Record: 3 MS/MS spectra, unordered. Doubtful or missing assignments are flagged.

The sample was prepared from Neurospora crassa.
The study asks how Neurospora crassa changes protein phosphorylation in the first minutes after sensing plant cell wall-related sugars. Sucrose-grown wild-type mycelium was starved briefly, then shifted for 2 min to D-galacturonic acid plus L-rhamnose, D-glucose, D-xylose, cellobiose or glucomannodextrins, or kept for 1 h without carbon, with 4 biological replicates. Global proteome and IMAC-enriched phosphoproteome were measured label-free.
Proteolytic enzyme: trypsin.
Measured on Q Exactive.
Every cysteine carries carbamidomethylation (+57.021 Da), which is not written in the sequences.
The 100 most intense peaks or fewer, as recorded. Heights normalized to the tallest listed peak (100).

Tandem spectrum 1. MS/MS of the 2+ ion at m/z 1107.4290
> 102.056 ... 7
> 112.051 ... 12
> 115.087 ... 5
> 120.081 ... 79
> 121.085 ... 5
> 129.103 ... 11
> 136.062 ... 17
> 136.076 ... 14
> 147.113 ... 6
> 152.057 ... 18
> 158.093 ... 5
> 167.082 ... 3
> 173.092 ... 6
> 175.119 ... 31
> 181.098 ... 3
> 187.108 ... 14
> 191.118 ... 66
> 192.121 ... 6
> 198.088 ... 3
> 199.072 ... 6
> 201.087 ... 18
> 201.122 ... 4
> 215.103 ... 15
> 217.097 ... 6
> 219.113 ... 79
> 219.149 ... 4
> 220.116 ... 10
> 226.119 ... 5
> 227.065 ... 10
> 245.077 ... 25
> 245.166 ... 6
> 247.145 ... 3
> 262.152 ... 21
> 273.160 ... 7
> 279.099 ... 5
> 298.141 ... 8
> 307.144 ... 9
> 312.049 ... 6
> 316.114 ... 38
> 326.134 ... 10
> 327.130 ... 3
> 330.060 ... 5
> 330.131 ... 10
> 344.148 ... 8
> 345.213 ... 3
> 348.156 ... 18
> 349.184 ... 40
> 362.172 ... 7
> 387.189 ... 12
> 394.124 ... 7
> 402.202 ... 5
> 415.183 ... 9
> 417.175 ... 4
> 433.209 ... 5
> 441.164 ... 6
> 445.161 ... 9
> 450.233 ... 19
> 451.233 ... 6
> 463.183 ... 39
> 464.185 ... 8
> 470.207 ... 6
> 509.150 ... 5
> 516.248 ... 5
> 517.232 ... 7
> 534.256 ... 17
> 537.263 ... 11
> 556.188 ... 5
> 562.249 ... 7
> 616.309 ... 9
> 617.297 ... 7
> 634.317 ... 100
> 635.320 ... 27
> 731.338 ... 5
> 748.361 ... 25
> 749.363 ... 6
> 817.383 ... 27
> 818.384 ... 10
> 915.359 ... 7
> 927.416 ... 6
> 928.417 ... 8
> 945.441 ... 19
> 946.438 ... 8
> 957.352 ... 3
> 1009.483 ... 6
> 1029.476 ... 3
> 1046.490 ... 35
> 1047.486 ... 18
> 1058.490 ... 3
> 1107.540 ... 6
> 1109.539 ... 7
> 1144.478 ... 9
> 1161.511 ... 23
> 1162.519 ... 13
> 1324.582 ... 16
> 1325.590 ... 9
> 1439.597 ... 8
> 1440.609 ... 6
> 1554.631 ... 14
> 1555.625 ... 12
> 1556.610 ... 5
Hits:
  FAEDVDDYDTQS[Phospho]NPSTSSR | confident
Theoretical neutral mass: 2212.8434 Da
Protein's organism: Neurospora crassa
Peak identities:
m/z 634.317: y6
m/z 219.113: b2
m/z 120.081: imm F
m/z 191.118: a2
m/z 349.184: y3
m/z 463.183: b4
m/z 316.114: internal-AED
m/z 1046.490: y10-H3PO4
m/z 175.119: y1
m/z 817.383: y8-H3PO4
m/z 635.320: y6 isotope
m/z 748.361: y7
m/z 245.077: internal-ED
m/z 1161.511: y11-H3PO4
m/z 262.152: y2
m/z 945.441: y9-H3PO4
m/z 450.233: y4
m/z 201.087: internal-AE
m/z 348.156: b3
m/z 1047.486: y10-H3PO4 isotope
m/z 534.256: a5
m/z 1324.582: y12-H3PO4
m/z 215.103: internal-DV
m/z 136.076: imm Y
m/z 187.108: internal-DV-CO
m/z 1554.631: y14-H3PO4
m/z 1162.519: y11-H3PO4 isotope
m/z 1555.625: y14-H3PO4 isotope
m/z 537.263: y5
m/z 326.134: internal-EDV-H2O
m/z 330.131: internal-DVD
m/z 227.065: internal-ED-H2O
m/z 220.116: b2 isotope
m/z 818.384: y8-H3PO4 isotope
m/z 415.183: internal-AEDV
m/z 616.309: y6-H2O
m/z 1325.590: y12-H3PO4 isotope
m/z 445.161: internal-DVDD
m/z 1439.597: y13-H3PO4
m/z 946.438: y9-H3PO4 isotope
m/z 464.185: b4 isotope
m/z 344.148: internal-EDV
m/z 394.124: internal-DDY
m/z 915.359: y8
m/z 102.056: imm E
m/z 617.297: y6-NH3
m/z 562.249: b5
m/z 173.092: internal-AE-CO
m/z 451.233: y4 isotope
m/z 192.121: a2 isotope
m/z 1440.609: y13-H3PO4 isotope
m/z 749.363: y7 isotope
m/z 121.085: imm F isotope
m/z 731.338: y7-NH3
m/z 279.099: internal-DY
m/z 509.150: internal-DDYD
m/z 158.093: y1-NH3
m/z 433.209: y4-NH3

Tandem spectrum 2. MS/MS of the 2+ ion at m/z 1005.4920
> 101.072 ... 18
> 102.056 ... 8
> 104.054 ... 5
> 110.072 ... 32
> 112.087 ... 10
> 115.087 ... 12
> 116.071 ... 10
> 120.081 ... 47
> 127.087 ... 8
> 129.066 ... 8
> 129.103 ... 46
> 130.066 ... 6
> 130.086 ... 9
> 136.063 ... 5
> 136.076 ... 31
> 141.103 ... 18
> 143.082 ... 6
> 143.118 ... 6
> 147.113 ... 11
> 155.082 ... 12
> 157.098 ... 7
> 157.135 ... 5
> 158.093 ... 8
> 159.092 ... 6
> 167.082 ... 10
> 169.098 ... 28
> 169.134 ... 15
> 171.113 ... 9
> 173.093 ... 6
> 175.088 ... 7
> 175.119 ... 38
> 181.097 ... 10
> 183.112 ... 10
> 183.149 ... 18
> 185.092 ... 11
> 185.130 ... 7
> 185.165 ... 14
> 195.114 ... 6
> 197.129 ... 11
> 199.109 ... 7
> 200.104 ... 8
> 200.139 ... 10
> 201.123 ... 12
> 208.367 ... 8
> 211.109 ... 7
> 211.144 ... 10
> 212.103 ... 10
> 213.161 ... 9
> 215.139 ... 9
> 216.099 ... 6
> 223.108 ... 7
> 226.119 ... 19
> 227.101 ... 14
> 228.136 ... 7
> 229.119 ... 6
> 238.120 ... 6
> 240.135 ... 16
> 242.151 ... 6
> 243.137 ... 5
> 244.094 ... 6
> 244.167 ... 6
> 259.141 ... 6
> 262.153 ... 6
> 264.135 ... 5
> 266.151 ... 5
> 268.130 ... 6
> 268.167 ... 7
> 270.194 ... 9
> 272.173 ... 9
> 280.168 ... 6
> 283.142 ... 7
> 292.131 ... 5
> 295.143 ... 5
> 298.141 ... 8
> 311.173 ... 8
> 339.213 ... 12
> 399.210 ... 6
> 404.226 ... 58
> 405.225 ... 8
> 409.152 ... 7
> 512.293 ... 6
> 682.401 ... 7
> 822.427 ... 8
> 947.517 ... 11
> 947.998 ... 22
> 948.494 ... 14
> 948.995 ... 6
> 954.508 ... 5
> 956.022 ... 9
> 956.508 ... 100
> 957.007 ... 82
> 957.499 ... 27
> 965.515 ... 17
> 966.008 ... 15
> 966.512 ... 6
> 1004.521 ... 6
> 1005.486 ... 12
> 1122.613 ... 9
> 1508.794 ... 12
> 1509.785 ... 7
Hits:
  RLS[Phospho]IQEILGQSWDGATR | fairly confident
Theoretical neutral mass: 2008.9732 Da
Protein's organism: Neurospora crassa
Peak identities:
m/z 956.508: prec-H3PO4++
m/z 957.007: prec-H3PO4++ isotope
m/z 404.226: y4
m/z 175.119: y1
m/z 101.072: imm Q
m/z 1508.794: b13-H3PO4
m/z 339.213: b3-H3PO4
m/z 112.087: imm R-NH3
m/z 270.194: b2
m/z 102.056: imm E
m/z 158.093: y1-NH3
m/z 1509.785: b13-H3PO4 isotope
m/z 159.092: imm W
m/z 259.141: y2-NH3
m/z 244.094: internal-DGA

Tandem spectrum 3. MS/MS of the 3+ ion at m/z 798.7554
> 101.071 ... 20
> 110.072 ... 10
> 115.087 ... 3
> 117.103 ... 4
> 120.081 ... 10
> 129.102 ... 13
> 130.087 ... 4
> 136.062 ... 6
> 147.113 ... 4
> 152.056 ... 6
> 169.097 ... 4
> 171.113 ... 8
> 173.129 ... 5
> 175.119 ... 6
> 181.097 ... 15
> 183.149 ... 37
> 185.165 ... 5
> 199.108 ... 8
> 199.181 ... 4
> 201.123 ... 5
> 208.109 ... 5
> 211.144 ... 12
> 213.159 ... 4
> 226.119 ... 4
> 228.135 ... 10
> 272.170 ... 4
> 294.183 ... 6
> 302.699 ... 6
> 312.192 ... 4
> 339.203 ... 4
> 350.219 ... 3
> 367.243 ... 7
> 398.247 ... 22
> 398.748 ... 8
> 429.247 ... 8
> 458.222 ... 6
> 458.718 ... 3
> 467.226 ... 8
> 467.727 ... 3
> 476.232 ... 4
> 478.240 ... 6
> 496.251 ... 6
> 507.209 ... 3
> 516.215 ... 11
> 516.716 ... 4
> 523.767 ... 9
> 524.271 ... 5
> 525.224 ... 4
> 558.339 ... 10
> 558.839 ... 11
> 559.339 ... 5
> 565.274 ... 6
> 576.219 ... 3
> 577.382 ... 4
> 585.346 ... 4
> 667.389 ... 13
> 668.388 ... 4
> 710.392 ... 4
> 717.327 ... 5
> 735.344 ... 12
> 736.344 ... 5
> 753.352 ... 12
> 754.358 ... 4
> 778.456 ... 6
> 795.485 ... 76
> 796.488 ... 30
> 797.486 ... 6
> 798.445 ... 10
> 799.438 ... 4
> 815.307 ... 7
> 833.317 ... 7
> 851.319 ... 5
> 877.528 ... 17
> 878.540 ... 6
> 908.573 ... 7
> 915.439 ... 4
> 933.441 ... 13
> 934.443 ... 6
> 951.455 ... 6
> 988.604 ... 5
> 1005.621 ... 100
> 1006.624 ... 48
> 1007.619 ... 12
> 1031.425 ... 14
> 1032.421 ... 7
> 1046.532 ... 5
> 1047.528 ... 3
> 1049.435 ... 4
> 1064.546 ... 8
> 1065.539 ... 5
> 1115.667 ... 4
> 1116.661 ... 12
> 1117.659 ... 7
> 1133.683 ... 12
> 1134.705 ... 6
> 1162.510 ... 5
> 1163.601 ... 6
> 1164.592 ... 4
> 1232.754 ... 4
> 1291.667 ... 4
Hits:
  SLS[Phospho]HASSTPTLVQPIPIRPGQK | doubtful
  SLSHASST[Phospho]PTLVQPIPIRPGQK | doubtful
  SLSHASS[Phospho]TPTLVQPIPIRPGQK | doubtful
  SLSHAS[Phospho]STPTLVQPIPIRPGQK | doubtful
Protein's organism: Neurospora crassa
Peak identities under the best match:
m/z 1005.621: y9
m/z 795.485: y7
m/z 1006.624: y9 isotope
m/z 183.149: internal-PI-CO
m/z 796.488: y7 isotope
m/z 398.247: y7++
m/z 101.071: imm Q
m/z 181.097: internal-TP-H2O
m/z 1031.425: b10-H2O
m/z 129.102: y1-H2O
m/z 753.352: b8-H3PO4
m/z 1133.683: y10
m/z 1007.619: y9 2nd isotope
m/z 1116.661: y10-NH3
m/z 735.344: b14-NH3++
m/z 211.144: internal-PI
m/z 558.839: y10-NH3++
m/z 516.215: b10-H2O++
m/z 228.135: internal-VQ
m/z 110.072: imm H
m/z 398.748: y7++ isotope
m/z 429.247: y4
m/z 1064.546: b11-H3PO4
m/z 171.113: internal-TP-CO
m/z 199.108: internal-TP
m/z 1117.659: y10-NH3 isotope
m/z 1032.421: b10-H2O isotope
m/z 833.317: b8-H2O
m/z 367.243: internal-PIR
m/z 908.573: y8
m/z 478.240: b5-H3PO4
m/z 294.183: internal-PTL-H2O
m/z 951.455: b10-H3PO4
m/z 1163.601: b12-H3PO4
m/z 565.274: b6-H3PO4
m/z 797.486: y7 2nd isotope
m/z 778.456: y7-NH3
m/z 851.319: b8
m/z 559.339: y10-NH3++ isotope
m/z 201.123: b2
m/z 988.604: y9-NH3
m/z 185.165: internal-LV-CO
m/z 173.129: a2
m/z 1162.510: b11
m/z 1049.435: b10
m/z 516.716: b10-H2O++ isotope
m/z 339.203: internal-QPI
m/z 754.358: b8-H3PO4 isotope
m/z 130.087: y1-NH3
m/z 1232.754: y11
m/z 312.192: internal-PTL
m/z 525.224: b10++
m/z 147.113: y1
m/z 577.382: internal-PIPIR
m/z 226.119: internal-QP
m/z 1291.667: b13-H3PO4
m/z 585.346: y5
m/z 213.159: internal-LV
m/z 476.232: b10-H3PO4++
m/z 576.219: b5